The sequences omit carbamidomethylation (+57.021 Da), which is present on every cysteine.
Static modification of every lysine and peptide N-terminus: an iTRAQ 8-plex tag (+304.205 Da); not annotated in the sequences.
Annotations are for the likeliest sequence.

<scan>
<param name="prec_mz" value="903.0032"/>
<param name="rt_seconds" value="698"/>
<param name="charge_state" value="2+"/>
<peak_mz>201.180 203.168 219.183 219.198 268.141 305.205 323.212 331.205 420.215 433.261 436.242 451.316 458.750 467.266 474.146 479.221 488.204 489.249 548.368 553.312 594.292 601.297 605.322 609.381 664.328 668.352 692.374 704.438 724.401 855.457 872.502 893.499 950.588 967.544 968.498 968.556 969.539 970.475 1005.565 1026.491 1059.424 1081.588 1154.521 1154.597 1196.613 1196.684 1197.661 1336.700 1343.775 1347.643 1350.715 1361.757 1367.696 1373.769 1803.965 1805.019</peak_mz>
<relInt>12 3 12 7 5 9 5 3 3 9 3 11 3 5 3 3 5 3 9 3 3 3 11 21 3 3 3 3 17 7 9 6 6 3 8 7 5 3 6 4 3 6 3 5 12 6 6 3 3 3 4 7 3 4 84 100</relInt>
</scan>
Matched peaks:
m/z 451.32: y1
m/z 609.38: y3
m/z 724.40: y4
m/z 950.59: y6
m/z 605.32: b3
m/z 968.50: b6
m/z 1081.59: b7
m/z 1196.61: b8
Top candidate: QGDSYIIN(deam)GTK, probability 99%
Mods: deamidation on N8
Elemental formula: C65[13C]14H129N19[15N]2O26
Precursor error: +5.0 ppm
Share of listed intensity explained: 18%
Bond coverage: 6 of 10
Taxon: Arachis hypogaea

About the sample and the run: The sample derives from Arachis hypogaea. iTRAQ-labelled peptides pooled, fractionated by high-pH (pH 9.8) reversed-phase HPLC on a Prominence system, fractions analysed on a TripleTOF 5600. The sample: run type: fraction series; material: shell; extract: high-pH reversed-phase peptide fraction; itraq channels: mixed treatment conditions. Protease used: trypsin. The mass spectrometer used for acquisition was TripleTOF 5600.